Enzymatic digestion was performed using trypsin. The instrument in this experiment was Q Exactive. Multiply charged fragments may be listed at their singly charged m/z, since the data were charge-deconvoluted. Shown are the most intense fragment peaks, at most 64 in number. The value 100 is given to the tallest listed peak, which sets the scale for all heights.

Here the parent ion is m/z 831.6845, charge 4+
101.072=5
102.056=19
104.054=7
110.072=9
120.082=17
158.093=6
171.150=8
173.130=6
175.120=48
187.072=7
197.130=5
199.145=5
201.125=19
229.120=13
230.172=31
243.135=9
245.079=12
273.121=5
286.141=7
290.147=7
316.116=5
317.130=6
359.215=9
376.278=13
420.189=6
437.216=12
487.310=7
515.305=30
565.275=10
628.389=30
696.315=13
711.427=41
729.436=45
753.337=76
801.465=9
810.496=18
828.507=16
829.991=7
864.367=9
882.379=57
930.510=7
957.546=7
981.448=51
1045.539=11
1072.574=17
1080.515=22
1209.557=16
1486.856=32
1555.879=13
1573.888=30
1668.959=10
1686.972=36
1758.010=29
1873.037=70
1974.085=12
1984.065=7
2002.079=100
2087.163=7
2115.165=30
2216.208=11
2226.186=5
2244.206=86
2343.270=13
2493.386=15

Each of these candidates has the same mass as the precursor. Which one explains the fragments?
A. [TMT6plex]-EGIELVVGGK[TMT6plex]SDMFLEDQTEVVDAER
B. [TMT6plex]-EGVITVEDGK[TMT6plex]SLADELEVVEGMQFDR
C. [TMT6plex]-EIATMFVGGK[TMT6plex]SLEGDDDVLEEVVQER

B fits best. In terms of matched b and y ions, the counts are 2 for A, 26 for B and 2 for C.

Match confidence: 99%
Peak identities:
m/z 175.120: y_1 +R
m/z 290.147: y_2 +D
m/z 437.216: y_3 +F
m/z 565.275: y_4 +Q
m/z 696.315: y_5 +M
m/z 753.337: y_6 +G
m/z 882.379: y_7 +E
m/z 981.448: y_8 +V
m/z 1080.515: y_9 +V
m/z 1209.557: y_10 +E
m/z 359.215: b_1 +[TMT6plex]-E
m/z 515.305: b_3 +GV
m/z 628.389: b_4 +I
m/z 729.436: b_5 +T
m/z 828.507: b_6 +V
m/z 957.546: b_7 +E
m/z 1072.574: b_8 +D
m/z 1486.856: b_10 +GK[TMT6plex]
m/z 1573.888: b_11 +S
m/z 1686.972: b_12 +L
m/z 1758.010: b_13 +A
m/z 1873.037: b_14 +D
m/z 2002.079: b_15 +E
m/z 2115.165: b_16 +L
m/z 2244.206: b_17 +E
m/z 2343.270: b_18 +V
m/z 158.093: y_1-17
m/z 273.121: y_2-17
m/z 420.189: y_3-17
m/z 864.367: y_7-18
m/z 711.427: b_5-18
m/z 810.496: b_6-18
m/z 1555.879: b_11-18
m/z 1668.959: b_12-18
m/z 1984.065: b_15-18
m/z 2226.186: b_17-18
m/z 487.310: a_3
m/z 1974.085: a_15
m/z 2087.163: a_16
m/z 2216.208: a_17
m/z 171.150: internal-VV-28
m/z 173.130: internal-TV-28
m/z 187.072: internal-AD
m/z 199.145: internal-VV
m/z 201.125: internal-TV
m/z 229.120: internal-VE
m/z 243.135: internal-EL
m/z 245.079: internal-ED
m/z 286.141: internal-VEG
m/z 316.116: internal-ADE
m/z 317.130: internal-GMQ
m/z 101.072: immonium Q
m/z 102.056: immonium E
m/z 104.054: immonium M
m/z 120.082: immonium F
m/z 230.172: cleaved tag